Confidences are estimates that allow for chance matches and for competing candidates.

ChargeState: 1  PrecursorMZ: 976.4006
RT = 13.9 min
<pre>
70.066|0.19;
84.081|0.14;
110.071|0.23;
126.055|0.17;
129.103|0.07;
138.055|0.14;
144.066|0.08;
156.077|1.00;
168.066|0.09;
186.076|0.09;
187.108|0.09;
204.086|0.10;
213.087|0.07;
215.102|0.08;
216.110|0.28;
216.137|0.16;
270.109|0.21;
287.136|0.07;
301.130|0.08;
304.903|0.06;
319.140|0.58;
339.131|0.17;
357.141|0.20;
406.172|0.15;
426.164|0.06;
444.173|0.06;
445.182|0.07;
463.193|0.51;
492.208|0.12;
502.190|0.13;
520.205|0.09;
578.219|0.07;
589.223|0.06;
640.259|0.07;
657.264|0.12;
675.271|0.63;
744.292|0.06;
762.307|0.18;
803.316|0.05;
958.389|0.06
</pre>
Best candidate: DVSPDGSYH (99%)
Modifications: none
Formula: C41H57N11O17
Calculated monoisotopic mass: 975.3934 Da
Mass error: -0.1 ppm
Explained intensity: 70%
Cleavages seen: 7 of 8
Protein: Pupal cuticle protein Edg-78E (HERILL_LOCUS13155, A0A7R8V147)
Protein positions: 35-43
Interpreted peaks: 70.066 Imm-P | 110.071 Imm-H | 156.077 y1 | 187.108 a2 | 213.087 internal PD | 215.102 b2 | 270.109 internal PDG | 301.130 y2-H2O | 319.140 y2 | 357.141 internal SPDG | 406.172 y3 | 445.182 y4-H2O | 463.193 y4 | 520.205 internal PDGSY | 578.219 y5 | 640.259 b7-H2O | 657.264 y6-H2O | 675.271 y6 | 744.292 y7-H2O | 762.307 y7 | 803.316 b8-H2O | 958.389 precursor-H2O

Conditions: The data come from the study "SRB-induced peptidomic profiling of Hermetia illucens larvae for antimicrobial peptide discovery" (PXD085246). This sample is of Hermetia illucens origin. Data were acquired on peptides that had not been treated with a protease. Instrument: Q Exactive HF-X, HCD.